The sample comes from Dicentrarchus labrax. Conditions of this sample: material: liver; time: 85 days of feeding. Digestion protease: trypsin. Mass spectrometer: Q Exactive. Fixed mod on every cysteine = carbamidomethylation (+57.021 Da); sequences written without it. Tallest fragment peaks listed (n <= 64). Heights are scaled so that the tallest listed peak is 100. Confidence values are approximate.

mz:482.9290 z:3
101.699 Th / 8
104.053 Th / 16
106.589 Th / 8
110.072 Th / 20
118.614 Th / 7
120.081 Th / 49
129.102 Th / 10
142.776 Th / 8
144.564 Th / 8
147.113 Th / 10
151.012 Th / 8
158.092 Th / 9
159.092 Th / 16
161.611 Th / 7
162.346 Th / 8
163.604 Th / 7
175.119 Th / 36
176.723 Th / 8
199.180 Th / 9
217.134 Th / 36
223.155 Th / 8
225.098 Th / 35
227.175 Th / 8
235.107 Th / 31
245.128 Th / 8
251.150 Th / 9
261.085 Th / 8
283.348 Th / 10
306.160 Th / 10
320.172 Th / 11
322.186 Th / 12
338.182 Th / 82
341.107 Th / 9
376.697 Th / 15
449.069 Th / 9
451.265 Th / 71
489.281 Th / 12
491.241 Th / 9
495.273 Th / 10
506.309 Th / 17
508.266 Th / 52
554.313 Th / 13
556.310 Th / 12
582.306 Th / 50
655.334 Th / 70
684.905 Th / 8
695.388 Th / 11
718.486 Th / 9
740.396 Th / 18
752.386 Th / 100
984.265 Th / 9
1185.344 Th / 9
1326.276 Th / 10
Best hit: SHLLMLPFWFR, probability 99%
Elemental formula: C72H103N17O13S
Mass error: +0.7 ppm
Matched intensity: 73%
Bond coverage: 9 of 10
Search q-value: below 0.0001
Precursor neutral mass: 1445.765 Da
Residues the ladder does not order: S1-H2
Explained peaks: 752.386 y(5), 338.182 b(3), 451.265 b(4), 655.334 y(4), 508.266 y(3), 582.306 b(5), 120.081 imm F, 175.119 y(1), 217.134 b(4)-H2O 2+, 225.098 b(2), 110.072 imm H, 104.053 imm M, 159.092 imm W, 376.697 y(5) 2+, 554.313 a(5), 322.186 y(2), 695.388 b(6), 320.172 b(3)-H2O, 495.273 internal HLLM, 158.092 y(1)-NH3, 199.180 internal LL-CO, 491.241 y(3)-NH3, 251.150 internal HL, 223.155 internal HL-CO, 227.175 internal LL, 245.128 internal PF